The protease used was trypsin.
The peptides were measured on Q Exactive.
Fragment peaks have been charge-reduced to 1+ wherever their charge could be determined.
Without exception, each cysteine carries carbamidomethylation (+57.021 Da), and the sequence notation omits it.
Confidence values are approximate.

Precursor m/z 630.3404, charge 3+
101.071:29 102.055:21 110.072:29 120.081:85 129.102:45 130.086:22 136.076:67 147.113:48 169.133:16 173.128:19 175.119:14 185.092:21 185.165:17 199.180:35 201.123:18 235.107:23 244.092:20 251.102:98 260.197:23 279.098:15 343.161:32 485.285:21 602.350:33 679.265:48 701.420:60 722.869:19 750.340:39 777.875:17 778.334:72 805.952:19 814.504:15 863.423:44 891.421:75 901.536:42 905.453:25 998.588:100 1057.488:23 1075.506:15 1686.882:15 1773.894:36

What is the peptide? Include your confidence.
DYDERVLPSIVNEVLK
ID confidence: 99%

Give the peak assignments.
imm(E) = 102.055 | y1-H2O = 129.102 | y1-NH3 = 130.086 | imm(Y) = 136.076 | y1 = 147.113 | internal SI-CO = 173.128 | internal PS = 185.092 | internal SI = 201.123 | internal NE = 244.092 | a2 = 251.102 | y2 = 260.197 | b2 = 279.098 | internal VNE = 343.161 | y5 = 602.350 | b5 = 679.265 | y6 = 701.420 | a6 = 750.340 | b6 = 778.334 | y14^2 = 805.952 | y7 = 814.504 | a7 = 863.423 | b7 = 891.421 | y8 = 901.536 | y9 = 998.588 | b9-H2O = 1057.488 | b9 = 1075.506

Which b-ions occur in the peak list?
b2, b5, b6, b7 and b9.

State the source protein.
Prohibitin (phb2b, F1R9C6), residues 135 to 150 (not unique: other genes encoding it, 1).

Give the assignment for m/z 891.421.
The identity of the m/z 891.421 peak is b7: the first 7 residues (DYDERVL), charge 1+.

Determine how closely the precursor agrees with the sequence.
Taking 630.3387 as the calculated m/z, the error equals +2.7 ppm.